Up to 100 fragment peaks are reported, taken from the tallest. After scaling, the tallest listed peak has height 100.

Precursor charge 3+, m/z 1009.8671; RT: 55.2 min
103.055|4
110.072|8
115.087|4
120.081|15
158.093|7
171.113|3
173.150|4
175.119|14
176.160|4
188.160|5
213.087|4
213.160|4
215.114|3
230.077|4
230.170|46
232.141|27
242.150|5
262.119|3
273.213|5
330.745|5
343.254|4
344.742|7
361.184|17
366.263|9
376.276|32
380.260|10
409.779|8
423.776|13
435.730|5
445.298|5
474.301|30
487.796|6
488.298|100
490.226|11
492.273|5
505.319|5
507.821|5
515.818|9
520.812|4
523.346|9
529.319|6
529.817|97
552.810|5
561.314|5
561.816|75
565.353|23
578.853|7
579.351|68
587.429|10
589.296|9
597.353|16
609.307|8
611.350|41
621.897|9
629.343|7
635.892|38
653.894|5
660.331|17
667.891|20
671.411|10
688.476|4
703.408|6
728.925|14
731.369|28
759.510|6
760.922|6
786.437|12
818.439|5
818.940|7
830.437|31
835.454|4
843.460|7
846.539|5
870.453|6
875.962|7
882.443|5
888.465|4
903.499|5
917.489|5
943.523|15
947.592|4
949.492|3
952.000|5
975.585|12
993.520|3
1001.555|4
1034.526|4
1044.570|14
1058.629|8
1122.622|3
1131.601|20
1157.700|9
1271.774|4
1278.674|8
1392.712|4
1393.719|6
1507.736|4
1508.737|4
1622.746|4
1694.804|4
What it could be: {"[+229.1629]-K[+229.1629]TASEM[+15.9949]VLADDNFSTIVAAVEEGR": "very high, 99%"}
Mods: a TMT 6/10/11-plex tag on the N-terminus, a TMT 6/10/11-plex tag on K1 and oxidation on M6 | Elemental formula: C124[13C]8H217N31[15N]2O45S | Calculated mass: 3026.5636 Da | Matched intensity: 54% | Cleavages seen: 23 of 23 | Neutral mass: 3026.579 Da | Cleavage: one end was not made by the enzyme | Residues the ladder does not order: none
Marked peaks: 175.119 (y1), 232.141 (y2), 361.184 (y3), 490.226 (y4), 589.296 (y5), 660.331 (y6), 731.369 (y7), 830.437 (y8), 943.523 (y9), 1044.570 (y10), 1131.601 (y11), 1278.674 (y12), 1392.712 (y13), 1507.736 (y14), 587.429 (b1), 688.476 (b2), 344.742 (b2++), 759.510 (b3), 380.260 (b3++), 846.539 (b4), 423.776 (b4++), 975.585 (b5), 488.298 (b5++), 1122.622 (b6), 561.816 (b6++), 611.350 (b7++), 667.891 (b8++), 703.408 (b9++), 760.922 (b10++), 818.439 (b11++), 158.093 (y1-NH3), 215.114 (y2-NH3), 1058.629 (b6-CH4SO), 552.810 (b6-H2O++), 1157.700 (b7-CH4SO), 1034.526 (b15-NH3++), 947.592 (a5), 171.113 (int. VA), 213.160 (int. VL), 230.077 (int. DN), 242.150 (int. VAA), 262.119 (int. NF), 120.081 (imm. F), 230.170 (intact tag), 818.940 (b11++ iso1), 1393.719 (y13 iso1), 1508.737 (y14 iso1)

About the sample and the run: The sample comes from Mus musculus. Sample details: strain: C57BL/6 background; material: tibialis anterior muscle; health: mixed: healthy and Duchenne muscular dystrophy models; time: 80 weeks of age; multiplexed genotypes: wild type, mdx, mdx52 (3 mice each); fraction: IEF fraction 31. The protein sample was treated with trypsin for digestion. Spectra were acquired by HCD fragmentation; the instrument was Q Exactive.